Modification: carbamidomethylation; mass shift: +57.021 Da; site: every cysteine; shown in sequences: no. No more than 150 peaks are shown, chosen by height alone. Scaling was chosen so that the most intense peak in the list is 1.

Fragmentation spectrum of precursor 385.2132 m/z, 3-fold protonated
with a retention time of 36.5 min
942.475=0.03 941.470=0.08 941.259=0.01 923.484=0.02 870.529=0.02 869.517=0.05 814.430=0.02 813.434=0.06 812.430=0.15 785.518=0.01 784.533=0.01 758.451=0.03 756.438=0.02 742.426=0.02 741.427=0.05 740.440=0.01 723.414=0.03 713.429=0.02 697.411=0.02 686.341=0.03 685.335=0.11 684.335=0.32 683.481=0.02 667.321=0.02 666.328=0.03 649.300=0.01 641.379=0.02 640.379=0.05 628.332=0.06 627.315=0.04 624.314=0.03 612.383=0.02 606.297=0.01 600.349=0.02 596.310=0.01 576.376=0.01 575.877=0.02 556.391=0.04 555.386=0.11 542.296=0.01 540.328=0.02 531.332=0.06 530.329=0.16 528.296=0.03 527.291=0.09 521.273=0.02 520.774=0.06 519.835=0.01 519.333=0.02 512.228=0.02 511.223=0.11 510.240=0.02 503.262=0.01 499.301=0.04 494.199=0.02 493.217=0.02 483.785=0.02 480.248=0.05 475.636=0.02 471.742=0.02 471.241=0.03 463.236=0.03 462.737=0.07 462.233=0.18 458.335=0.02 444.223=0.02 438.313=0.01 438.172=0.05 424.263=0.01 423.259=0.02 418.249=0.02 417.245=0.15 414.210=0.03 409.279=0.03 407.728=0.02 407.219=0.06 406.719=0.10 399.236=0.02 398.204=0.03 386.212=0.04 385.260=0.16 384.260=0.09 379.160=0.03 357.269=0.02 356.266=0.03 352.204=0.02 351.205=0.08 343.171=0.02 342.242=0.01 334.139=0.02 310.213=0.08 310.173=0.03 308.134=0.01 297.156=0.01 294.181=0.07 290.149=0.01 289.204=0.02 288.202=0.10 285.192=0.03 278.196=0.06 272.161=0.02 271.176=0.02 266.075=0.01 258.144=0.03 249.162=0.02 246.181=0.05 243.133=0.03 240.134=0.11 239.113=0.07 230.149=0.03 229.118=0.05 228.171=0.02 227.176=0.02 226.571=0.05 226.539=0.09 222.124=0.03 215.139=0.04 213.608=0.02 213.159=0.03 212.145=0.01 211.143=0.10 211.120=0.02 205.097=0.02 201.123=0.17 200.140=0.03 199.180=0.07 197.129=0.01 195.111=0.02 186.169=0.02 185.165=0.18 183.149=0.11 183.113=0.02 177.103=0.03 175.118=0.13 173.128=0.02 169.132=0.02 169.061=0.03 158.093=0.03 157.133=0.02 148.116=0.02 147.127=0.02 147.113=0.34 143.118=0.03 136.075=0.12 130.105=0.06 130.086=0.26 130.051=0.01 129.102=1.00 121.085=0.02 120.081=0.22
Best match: IVEKGFEGFK
Match confidence: very high
Modified residues: none | Formula: C55H84N12O15 | Error: -0.1 ppm | Matched intensity: 45% | Bond coverage: 9 of 9 | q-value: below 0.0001 | Protein match: Acyl-CoA dehydrogenase (Ferpe_1160, H9UCL6) | Protein positions: 185-194 | Observed mass: 1152.618 Da | Order not fixed by the main ion series: none
Labelled peaks: y1 = 147.113; y2 = 294.181; y3 = 351.205; y4 = 480.248; y5 = 627.315; y6 = 684.335; y7 = 812.430; y7++ = 406.719; y8 = 941.470; y8++ = 471.241; y9++ = 520.774; b2 = 213.159; y1-H2O = 129.102; y1-NH3 = 130.086; y4-H2O = 462.233; y6-H2O = 666.328; y7-NH3++ = 398.204; a2 = 185.165; internal-GFE = 334.139; immonium F = 120.081; immonium F isotope = 121.085; y1-H2O isotope = 130.105; y1 isotope = 148.116; a2 isotope = 186.169; y7++ isotope = 407.219; y4-H2O isotope = 463.236; y8++ isotope = 471.742; y9++ isotope = 521.273; y6 isotope = 685.335; y6 2nd isotope = 686.341; y7 isotope = 813.434; y8 isotope = 942.475

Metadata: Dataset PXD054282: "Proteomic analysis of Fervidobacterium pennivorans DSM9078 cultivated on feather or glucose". Species: Fervidobacterium pennivorans DSM 9078. Sample conditions: strain: DSM 9078; genome: CP003260. The proteins underwent trypsin digestion. Instrument of acquisition: Orbitrap Exploris 480.